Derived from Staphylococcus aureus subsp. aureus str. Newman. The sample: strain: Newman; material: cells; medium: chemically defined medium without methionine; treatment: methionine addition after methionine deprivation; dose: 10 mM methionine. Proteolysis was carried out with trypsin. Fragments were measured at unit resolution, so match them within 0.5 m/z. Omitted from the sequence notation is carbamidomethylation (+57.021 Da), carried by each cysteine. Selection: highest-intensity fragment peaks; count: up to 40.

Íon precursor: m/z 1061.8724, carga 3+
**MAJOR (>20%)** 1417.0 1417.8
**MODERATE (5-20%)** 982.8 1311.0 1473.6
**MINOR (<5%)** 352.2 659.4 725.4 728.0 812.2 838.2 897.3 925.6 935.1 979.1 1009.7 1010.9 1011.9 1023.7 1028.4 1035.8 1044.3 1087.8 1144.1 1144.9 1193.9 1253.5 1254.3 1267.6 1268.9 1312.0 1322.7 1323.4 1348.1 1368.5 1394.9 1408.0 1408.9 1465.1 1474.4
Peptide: THIPDSFVIAGNVGTPEGVR(+10)ELENAGADATK(+8)
Confidence: highly likely, 90%
PTMs: a heavy SILAC label on R20 and a heavy SILAC label on K31
Formula: C124[13C]12H217N33[15N]6O48
Error: -0.3 ppm
Matched intensity: 64%
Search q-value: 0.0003
From protein: GMP reductase (guaC, A6QGN9)
Position in protein: 135-165
Species: Staphylococcus aureus
Measured neutral mass: 3182.595 Da
Peak identities:
| m/z | ion |
|---|---|
| 352.2 | b3 |
| 838.2 | y16^2+ |
| 1087.8 | y22^2+ |
| 1144.1 | y23^2+ |
| 1193.9 | y24^2+ |
| 1267.6 | y25^2+ |
| 1311.0 | y26^2+ |
| 1408.0 | y28-H2O^2+ |
| 1417.0 | y28^2+ |
| 1473.6 | y29^2+ |